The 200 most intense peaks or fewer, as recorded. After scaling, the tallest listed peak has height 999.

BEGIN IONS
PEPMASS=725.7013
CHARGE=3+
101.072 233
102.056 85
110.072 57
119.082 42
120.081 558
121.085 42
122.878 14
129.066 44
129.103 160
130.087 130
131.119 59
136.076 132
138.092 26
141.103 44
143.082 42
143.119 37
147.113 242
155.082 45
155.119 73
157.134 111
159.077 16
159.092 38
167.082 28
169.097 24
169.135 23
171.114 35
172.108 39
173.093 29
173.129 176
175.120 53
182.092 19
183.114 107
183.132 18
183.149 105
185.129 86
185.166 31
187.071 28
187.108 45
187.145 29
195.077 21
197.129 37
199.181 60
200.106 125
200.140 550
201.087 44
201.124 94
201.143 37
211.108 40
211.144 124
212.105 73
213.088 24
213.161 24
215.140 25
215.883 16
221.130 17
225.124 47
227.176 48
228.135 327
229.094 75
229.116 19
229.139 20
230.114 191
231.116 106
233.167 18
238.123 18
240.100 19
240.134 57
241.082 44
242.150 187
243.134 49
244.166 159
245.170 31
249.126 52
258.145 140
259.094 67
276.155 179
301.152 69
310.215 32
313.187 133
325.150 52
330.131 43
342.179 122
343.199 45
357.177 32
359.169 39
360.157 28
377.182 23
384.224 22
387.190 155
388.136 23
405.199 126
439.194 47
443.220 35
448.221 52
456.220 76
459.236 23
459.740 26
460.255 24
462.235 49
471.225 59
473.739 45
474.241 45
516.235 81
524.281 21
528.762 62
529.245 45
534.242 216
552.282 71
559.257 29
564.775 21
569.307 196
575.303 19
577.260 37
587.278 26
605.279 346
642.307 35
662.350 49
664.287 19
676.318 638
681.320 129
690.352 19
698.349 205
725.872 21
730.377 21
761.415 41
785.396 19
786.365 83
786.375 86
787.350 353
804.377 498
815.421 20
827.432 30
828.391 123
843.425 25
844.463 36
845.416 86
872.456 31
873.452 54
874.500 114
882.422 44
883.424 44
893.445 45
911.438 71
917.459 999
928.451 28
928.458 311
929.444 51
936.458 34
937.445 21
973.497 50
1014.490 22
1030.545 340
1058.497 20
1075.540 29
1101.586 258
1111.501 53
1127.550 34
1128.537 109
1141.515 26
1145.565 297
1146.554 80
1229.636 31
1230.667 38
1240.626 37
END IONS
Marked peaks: 147.113 [y1], 276.155 [y2], 405.199 [y3], 534.242 [y4], 605.279 [y5], 676.318 [y6], 804.377 [y7], 917.459 [y8], 459.236 [y8^2+], 1030.545 [y9], 1101.586 [y10], 1229.636 [y11], 228.135 [b2], 342.179 [b3], 456.220 [b4], 569.307 [b5], 698.349 [b6], 845.416 [b7], 1145.565 [b10], 129.103 [y1-H2O], 130.087 [y1-NH3], 258.145 [y2-H2O], 387.190 [y3-H2O], 516.235 [y4-H2O], 786.365 [y7-H2O], 787.350 [y7-NH3], 730.377 [y13-H2O^2+], 211.108 [b2-NH3], 325.150 [b3-NH3], 439.194 [b4-NH3], 552.282 [b5-NH3], 681.320 [b6-NH3], 828.391 [b7-NH3], 928.458 [b8-H2O], 929.444 [b8-NH3], 1127.550 [b10-H2O], 1128.537 [b10-NH3], 1240.626 [b11-H2O], 200.140 [a2], 143.082 [AA internal], 157.134 [AI-CO internal], 173.093 [AE-CO internal], 185.129 [AI internal], 199.181 [IL-CO internal], 201.087 [AE internal], 212.105 [TQ-H2O internal], 215.140 [LE-CO internal], 221.130 [FT-CO internal], 225.124 [LE-H2O internal], 227.176 [IL internal], 229.094 [NN internal], 230.114 [TQ internal], 231.116 [FT-H2O internal], 241.082 [EE-H2O internal], 242.150 [LQ internal], 243.134 [LE internal], 249.126 [FT internal], 259.094 [EE internal], 301.152 [TQA internal], 313.187 [QAI internal], 330.131 [AEE internal], 357.177 [NLE internal], 377.182 [FTQ internal], 384.224 [LQAA internal], 388.136 [EEE internal], 448.221 [FTQA internal], 101.072 [Q immonium], 102.056 [E immonium], 120.081 [F immonium], 121.085 [F immonium iso1], 201.143 [a2 iso1], 229.139 [b2 iso1], 459.740 [y8^2+ iso1]
Possible sequences: {"NLNNLEFTQAILQAAEEEK": "99%"}
PTMs: none
Theoretical neutral mass: 2174.0855 Da
Error: -1.6 ppm
Matched intensity: 72%
Cleavages seen: 17 of 18
Protein's organism: Bacillus subtilis
Measured neutral mass: 2174.082 Da
Residues whose order the peaks leave open: N1-L2

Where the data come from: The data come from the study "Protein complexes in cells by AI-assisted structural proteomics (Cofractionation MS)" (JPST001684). The sample was taken from Bacillus subtilis subsp. subtilis str. 168. Recorded for this sample: strain: 168. The protease here was trypsin. MS/MS acquired on Q Exactive.